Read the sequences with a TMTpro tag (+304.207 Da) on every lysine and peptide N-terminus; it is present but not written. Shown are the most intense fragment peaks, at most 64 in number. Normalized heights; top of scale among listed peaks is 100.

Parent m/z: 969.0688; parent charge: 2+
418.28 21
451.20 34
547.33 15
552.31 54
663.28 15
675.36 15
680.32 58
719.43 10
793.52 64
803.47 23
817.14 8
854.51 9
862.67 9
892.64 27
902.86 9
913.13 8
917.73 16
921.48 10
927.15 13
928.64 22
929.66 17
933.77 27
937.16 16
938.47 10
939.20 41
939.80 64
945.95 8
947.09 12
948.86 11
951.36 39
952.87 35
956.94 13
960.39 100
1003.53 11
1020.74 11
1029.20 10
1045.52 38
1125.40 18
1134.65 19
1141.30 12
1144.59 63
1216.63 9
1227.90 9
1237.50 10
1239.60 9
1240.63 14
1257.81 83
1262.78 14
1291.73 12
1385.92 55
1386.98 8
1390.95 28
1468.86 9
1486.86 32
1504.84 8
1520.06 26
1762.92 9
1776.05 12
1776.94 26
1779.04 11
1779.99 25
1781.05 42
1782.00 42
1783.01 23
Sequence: LEQQNQVLQTK
Reliability: 0.99
Modified residues: only the fixed ones
Error: -0.4 ppm
Matched intensity: 55%
Cleavages seen: 10 of 10
Measured neutral mass: 1936.123 Da
Termini: one end was not made by the enzyme
Stretches of unproven order: none
Labelled peaks: y1 451.20, y2 552.31, y3 680.32, y4 793.52, y5 892.64, y6 1020.74, y7 1134.65, y8 1262.78, y9 1390.95, y10 1520.06, b1 418.28, b2 547.33, b3 675.36, b4 803.47, b5 917.73, b6 1045.52, b7 1144.59, b8 1257.81, b9 1385.92, b10 1486.86, y6-NH3 1003.53, b8-H2O 1239.60, b8-NH3 1240.63, b10-H2O 1468.86, parent-H2O 2+ 960.39, b9 isotope 1386.98

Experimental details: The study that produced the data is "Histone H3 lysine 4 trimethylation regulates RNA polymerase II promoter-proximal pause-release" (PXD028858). Sample from Mus musculus. The sample: strain: E14 embryonic stem cells, DPY30-mAID; material: cells; extract: immunoprecipitate; mixed conditions: vehicle (DMSO) 0 h and auxin 8 h; anti-RNA polymerase II and IgG control pull-downs. Digestion was done with trypsin. The measurements used Orbitrap Fusion Lumos as the mass spectrometer and CID for fragmentation. Fragment masses are of low resolution, good to about 0.5 m/z.